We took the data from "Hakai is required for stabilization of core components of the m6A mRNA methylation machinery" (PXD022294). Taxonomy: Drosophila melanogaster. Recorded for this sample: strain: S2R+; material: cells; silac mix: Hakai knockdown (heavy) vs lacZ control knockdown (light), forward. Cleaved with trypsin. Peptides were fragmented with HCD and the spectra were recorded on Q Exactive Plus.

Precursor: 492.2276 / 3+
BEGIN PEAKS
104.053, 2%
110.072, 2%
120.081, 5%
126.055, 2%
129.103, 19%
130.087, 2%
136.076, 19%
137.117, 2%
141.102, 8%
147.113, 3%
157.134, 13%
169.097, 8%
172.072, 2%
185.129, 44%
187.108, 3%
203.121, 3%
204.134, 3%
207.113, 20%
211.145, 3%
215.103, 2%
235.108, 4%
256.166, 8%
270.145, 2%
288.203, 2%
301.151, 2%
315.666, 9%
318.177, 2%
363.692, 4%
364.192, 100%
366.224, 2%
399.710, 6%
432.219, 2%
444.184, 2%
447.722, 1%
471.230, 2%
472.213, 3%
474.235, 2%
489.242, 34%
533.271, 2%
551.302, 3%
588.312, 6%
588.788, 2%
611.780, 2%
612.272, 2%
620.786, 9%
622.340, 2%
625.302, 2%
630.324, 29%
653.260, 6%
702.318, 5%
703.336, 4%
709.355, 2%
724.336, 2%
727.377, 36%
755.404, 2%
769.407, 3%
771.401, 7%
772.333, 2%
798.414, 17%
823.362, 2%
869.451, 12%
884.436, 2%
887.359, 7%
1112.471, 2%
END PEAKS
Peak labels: 147.11 -> y1 +K | 204.13 -> y2 +G | 318.18 -> y3 +N | 432.22 -> y4 +N | 489.24 -> y5 +G | 588.31 -> y6 +V | 703.34 -> y7 +D | 1112.47 -> y10 +FDM[+15.9949] | 620.79 -> y11^2+ +K | 702.32 -> y12^2+ +Y | 235.11 -> b2 +AY | 625.30 -> b5 +KFD | 772.33 -> b6 +M[+15.9949] | 887.36 -> b7 +D | 444.18 -> b7^2+ | 129.10 -> y1-H2O | 130.09 -> y1-NH3 | 187.11 -> y2-NH3 | 301.15 -> y3-NH3 | 472.21 -> y5-NH3 | 588.79 -> y11-CH4SO^2+ | 611.78 -> y11-H2O^2+ | 612.27 -> y11-NH3^2+ | 823.36 -> b7-CH4SO | 207.11 -> a2 | 104.05 -> M immonium | 120.08 -> F immonium | 136.08 -> Y immonium
Sequence: AYKFDM[+15.9949]DVGNNGK (0.99)
Modified residues: oxidation on M6 | Monoisotopic mass: 1473.6558 Da | Error: +3.5 ppm | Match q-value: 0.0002 | Protein: Dolichyl-diphosphooligosaccharide--protein glycosyltransferase subunit 2 (OstDelta, Q7K110) | Species: Drosophila melanogaster | Observed mass: 1473.661 Da